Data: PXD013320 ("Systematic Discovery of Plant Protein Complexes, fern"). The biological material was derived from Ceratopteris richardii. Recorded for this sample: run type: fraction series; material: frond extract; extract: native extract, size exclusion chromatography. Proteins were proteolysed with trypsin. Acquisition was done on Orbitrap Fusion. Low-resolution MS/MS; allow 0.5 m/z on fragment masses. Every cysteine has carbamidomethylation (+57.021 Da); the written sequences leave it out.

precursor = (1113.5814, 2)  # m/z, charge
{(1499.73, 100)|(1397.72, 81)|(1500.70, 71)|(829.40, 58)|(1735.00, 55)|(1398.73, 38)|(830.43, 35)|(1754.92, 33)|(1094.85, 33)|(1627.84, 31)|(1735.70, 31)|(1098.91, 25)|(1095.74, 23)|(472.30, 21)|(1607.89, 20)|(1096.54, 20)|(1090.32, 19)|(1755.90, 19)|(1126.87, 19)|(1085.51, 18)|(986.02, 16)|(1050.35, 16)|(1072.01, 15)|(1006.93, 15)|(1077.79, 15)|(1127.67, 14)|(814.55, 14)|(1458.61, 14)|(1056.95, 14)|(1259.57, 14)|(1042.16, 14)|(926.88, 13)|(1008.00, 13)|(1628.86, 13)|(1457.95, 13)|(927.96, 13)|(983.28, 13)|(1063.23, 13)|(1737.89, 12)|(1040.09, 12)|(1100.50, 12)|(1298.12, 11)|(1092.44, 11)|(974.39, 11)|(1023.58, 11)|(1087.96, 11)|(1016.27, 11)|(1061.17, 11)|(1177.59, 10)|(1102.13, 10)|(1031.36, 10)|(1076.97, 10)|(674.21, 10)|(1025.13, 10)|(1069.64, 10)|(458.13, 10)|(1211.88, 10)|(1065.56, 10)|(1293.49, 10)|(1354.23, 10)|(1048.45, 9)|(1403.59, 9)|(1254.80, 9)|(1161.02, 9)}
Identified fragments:
472.30  y4
829.40  y7
1499.73  y14
1627.84  y15
814.55  y15²⁺
1397.72  b13
1607.89  b15
1754.92  b16
1737.89  b16-NH3
830.43  y7 iso1
1398.73  b13 iso1
1500.70  y14 iso1
1628.86  y15 iso1
1755.90  b16 iso1
Leading candidate: WADIIKPGSVNTDPIFPNNK
Certainty: 90%
Mods: none
Precursor error: +0.1 ppm
Intensity explained: 43%
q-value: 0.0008
Neutral mass: 2225.148 Da
Order not shown by the fragments: W1-I5, P7-D13, P14-I15, P17-K20